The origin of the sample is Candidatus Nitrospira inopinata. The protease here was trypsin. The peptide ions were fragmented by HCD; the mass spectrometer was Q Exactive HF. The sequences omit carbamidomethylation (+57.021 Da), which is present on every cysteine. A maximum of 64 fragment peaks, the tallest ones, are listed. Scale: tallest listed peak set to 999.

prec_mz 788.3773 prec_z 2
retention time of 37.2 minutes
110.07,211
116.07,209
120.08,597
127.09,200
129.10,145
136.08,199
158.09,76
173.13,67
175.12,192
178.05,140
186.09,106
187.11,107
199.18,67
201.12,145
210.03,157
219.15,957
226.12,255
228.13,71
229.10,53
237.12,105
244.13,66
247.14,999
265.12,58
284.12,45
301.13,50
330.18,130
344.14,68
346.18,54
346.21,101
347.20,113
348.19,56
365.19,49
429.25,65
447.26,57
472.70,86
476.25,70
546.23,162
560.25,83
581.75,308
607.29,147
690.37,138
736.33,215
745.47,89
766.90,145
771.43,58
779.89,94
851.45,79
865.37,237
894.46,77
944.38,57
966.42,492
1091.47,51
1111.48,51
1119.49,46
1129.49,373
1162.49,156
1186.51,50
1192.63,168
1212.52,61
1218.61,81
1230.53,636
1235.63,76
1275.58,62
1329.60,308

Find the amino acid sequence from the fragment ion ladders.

The precursor at m/z 788.3773, charge 2+, has a neutral mass of 1574.740 Da.

y ladder, starting at 19.018 for water plus a proton, read from the C-terminus:
y(n) 347.20: +328.18 = an unresolved gap
y(n) 476.25: +129.05 = E
y(n) 607.29: +131.04 = M
y(n) 736.33: +129.04 = E
y(n) 865.37: +129.04 = E
y(n) 966.42: +101.05 = T
y(n) 1129.49: +163.07 = Y
y(n) 1230.53: +101.04 = T
y(n) 1329.60: +99.07 = V
From: last y ion; to: whole peptide (MH+); difference: 246.15 = a gap that could be F + V

Series: b; read from: N-terminus; start: a proton (1.007):
b2 247.14: +246.13 = a gap that could be F + V
b3 346.21: +99.07 = V
b4 447.26: +101.05 = T

The steps fix <gap 246.13>VTYTEEME<gap 328.18>, where a mass stands for residues that they leave open.

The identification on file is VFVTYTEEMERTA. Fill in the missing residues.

VF weighs 246.137, for the gap of 246.13.
RTA weighs 328.186, for the gap of 328.18.
The peptide's calculated mass is 1574.729 Da.

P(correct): 99%
Fragment annotation:
120.08  imm(F)
136.08  imm(Y)
173.13  internal VT-28
201.12  internal VT
219.15  a2
237.12  internal TY-28
247.14  b2
265.12  internal TY
330.18  internal FVT-18
346.21  b3
347.20  y3
348.19  internal FVT
429.25  b4-18
447.26  b4
476.25  y4
546.23  internal EMER
607.29  y5
736.33  y6
865.37  y7
966.42  y8
1111.48  y9-18
1129.49  y9
1212.52  y10-18
1230.53  y10
1329.60  y11